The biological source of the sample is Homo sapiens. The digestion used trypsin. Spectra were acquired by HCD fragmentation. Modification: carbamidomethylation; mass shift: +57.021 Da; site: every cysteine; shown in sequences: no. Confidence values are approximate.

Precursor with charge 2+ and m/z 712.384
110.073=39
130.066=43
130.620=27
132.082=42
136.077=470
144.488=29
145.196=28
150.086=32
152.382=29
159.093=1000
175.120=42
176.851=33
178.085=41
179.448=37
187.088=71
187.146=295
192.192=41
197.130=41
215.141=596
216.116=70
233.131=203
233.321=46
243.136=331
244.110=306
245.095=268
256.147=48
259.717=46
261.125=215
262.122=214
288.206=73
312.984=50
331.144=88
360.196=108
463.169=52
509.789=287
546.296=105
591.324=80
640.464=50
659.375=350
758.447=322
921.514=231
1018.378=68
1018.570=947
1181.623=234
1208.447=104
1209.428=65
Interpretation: EIYPYVIQ(+0.98)ELR
Posterior probability: 0.99
Molecular formula: C67H102N14O20; Matched intensity: 58%; From protein: Cytochrome c oxidase subunit 5A, mitochondrial (COX5A, P20674); Organism: Homo sapiens; Residues whose order the peaks leave open: E1-I2, Q8-E9
Annotation: 136.077 -> imm. Y, 175.120 -> y1, 215.141 -> a2, 233.131 -> YP-CO internal, 243.136 -> b2, 261.125 -> YP internal, 288.206 -> y2, 360.196 -> PYV internal, 509.789 -> y8++, 546.296 -> y4, 591.324 -> y9++, 659.375 -> y5, 758.447 -> y6, 921.514 -> y7, 1018.570 -> y8, 1181.623 -> y9